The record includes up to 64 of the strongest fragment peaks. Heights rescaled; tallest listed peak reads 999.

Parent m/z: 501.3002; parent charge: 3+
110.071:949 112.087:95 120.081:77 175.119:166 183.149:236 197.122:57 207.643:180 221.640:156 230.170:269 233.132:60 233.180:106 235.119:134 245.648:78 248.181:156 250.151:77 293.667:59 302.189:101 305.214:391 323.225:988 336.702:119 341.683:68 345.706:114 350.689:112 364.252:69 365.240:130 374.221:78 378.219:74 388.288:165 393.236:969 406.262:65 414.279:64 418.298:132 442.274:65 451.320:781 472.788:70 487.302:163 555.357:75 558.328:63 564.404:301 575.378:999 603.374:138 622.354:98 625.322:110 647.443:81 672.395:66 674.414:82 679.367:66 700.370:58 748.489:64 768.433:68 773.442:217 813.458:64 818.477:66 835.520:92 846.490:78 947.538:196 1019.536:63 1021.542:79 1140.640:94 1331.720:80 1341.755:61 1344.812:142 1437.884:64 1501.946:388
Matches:
1. RVHPISTM[Oxidation]IK[TMTpro] (99%)
Modified residues: oxidation on M8 and a TMTpro tag on K10
Mass error: +1.1 ppm
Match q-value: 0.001
Stretches of unproven order: R1-H3, T7-M8
Peak annotations:
110.071  H immonium
112.087  R-NH3 immonium
120.081  b2-NH3²⁺
197.122  b3²⁺
245.648  b4²⁺
302.189  b5²⁺
305.214  whole tag
336.702  b6-H2O²⁺
345.706  b6²⁺
365.240  a3
393.236  b3
451.320  y1
564.404  y2
575.378  a5
603.374  b5
647.443  y3-CH4SO
672.395  b6-H2O
748.489  y4-CH4SO
773.442  b7-H2O
835.520  y5-CH4SO

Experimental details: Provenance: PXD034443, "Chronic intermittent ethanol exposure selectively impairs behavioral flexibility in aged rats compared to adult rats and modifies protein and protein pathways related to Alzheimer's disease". The sample derives from Rattus norvegicus. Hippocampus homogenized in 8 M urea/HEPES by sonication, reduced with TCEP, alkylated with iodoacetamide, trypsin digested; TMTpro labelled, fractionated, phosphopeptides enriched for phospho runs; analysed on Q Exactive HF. Sample conditions: material: hippocampus; time: young adult (8 weeks old at start); tmt mix: ethanol gavage and water gavage rats; fraction: 8. The protease here was trypsin. Acquisition was done on Q Exactive HF.